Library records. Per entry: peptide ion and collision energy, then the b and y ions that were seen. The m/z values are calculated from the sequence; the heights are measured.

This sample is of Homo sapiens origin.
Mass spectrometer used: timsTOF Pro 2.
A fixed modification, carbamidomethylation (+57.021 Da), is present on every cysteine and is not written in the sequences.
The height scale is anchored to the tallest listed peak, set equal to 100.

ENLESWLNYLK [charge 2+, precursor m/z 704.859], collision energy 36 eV
244.09:56 [b2],
260.20:24 [y2],
357.18:9 [b3],
423.26:23 [y3],
486.22:14 [b4],
537.30:77 [y4],
573.25:14 [b5],
650.39:90 [y5],
759.33:13 [b6],
836.47:100 [y6],
872.41:14 [b7],
923.50:93 [y7],
986.46:7 [b8],
1052.54:52 [y8],
1149.52:8 [b9],
1165.63:13 [y9],
1279.67:12 [y10]

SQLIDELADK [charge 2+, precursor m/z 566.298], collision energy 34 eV
216.10:51 [b2],
262.14:83 [y2],
329.18:82 [b3],
333.18:19 [y3],
446.26:64 [y4],
575.30:100 [y5],
690.33:55 [y6],
803.41:59 [y7],
916.50:79 [y8]

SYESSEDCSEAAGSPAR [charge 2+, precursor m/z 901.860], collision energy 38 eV
343.21:100 [y3],
380.15:22 [b3],
430.24:91 [y4],
487.26:37 [y5],
558.30:71 [y6],
629.34:59 [y7],
758.38:61 [y8],
798.28:88 [b7],
845.41:22 [y9],
1005.44:18 [y10],
1174.38:50 [b10],
1249.51:43 [y12],
1336.54:36 [y13],
1423.58:23 [y14],
1460.51:37 [b14]

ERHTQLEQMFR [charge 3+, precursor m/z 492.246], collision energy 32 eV
286.15:40 [b2],
326.66:81 [b5++],
383.20:67 [b6++],
423.21:41 [b3],
453.23:30 [y3],
581.29:38 [y4],
652.32:45 [b5],
710.33:100 [y5],
765.40:28 [b6],
823.41:43 [y6],
894.44:42 [b7],
951.47:61 [y7],
1022.50:29 [b8]

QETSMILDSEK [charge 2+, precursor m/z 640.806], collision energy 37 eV
258.11:61 [b2],
359.16:43 [b3],
363.19:100 [y3],
478.21:79 [y4],
577.23:51 [b5],
591.30:42 [y5],
704.38:63 [y6],
835.42:46 [y7],
922.46:74 [y8],
1023.50:37 [y9]

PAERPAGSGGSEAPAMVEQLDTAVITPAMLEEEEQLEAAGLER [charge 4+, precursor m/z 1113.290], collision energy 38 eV
417.25:76 [y3],
474.27:63 [y4],
545.30:41 [y5],
558.29:73 [y10++],
616.34:69 [y6],
668.32:70 [b15++],
687.33:82 [y12++],
733.84:100 [b16++],
745.38:20 [y7],
751.85:55 [y13++],
847.89:45 [b18++],
858.47:56 [y8],
968.47:22 [b20++],
986.53:29 [y9],
1025.98:45 [b21++],
1096.50:23 [b12],
1112.02:53 [b23++],
1115.57:63 [y10],
1161.56:75 [b24++],
1167.54:27 [b13],
1200.60:47 [y22++],
1218.10:63 [b25++],
1244.61:55 [y11],
1268.62:53 [b26++],
1418.19:75 [b29++],
1539.25:19 [b31++]

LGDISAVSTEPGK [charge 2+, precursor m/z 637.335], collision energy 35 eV
286.14:94 [b3],
430.23:100 [y4],
618.31:52 [y6],
788.41:80 [y8],
875.45:71 [y9],
973.48:59 [b10]

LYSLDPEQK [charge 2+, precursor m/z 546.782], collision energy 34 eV
275.17:69 [y2],
277.15:39 [b2],
364.19:64 [b3],
404.21:13 [y3],
501.27:78 [y4],
616.29:83 [y5],
816.41:100 [y7],
979.47:20 [y8]

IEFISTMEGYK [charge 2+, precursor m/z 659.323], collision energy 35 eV
243.13:53 [b2],
310.18:39 [y2],
367.20:55 [y3],
390.20:49 [b3],
496.24:39 [y4],
627.28:14 [y5],
728.33:60 [y6],
815.36:100 [y7],
928.44:17 [y8],
1075.51:37 [y9],
1204.56:25 [y10]

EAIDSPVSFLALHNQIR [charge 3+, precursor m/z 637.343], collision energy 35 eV
288.20:100 [y2],
314.17:47 [b3],
334.19:42 [y5++],
390.73:40 [y6++],
416.26:47 [y3],
429.20:30 [b4],
482.79:77 [y8++],
516.23:44 [b5],
530.30:49 [y4],
556.32:77 [y9++],
599.84:51 [y10++],
649.37:81 [y11++],
667.36:88 [y5],
697.90:87 [y12++],
741.41:53 [y13++],
780.45:71 [y6],
798.93:33 [y14++],
799.38:18 [b8],
851.48:76 [y7],
855.47:44 [y15++],
946.45:26 [b9],
964.57:60 [y8],
1111.64:20 [y9],
1198.67:58 [y10],
1297.74:30 [y11]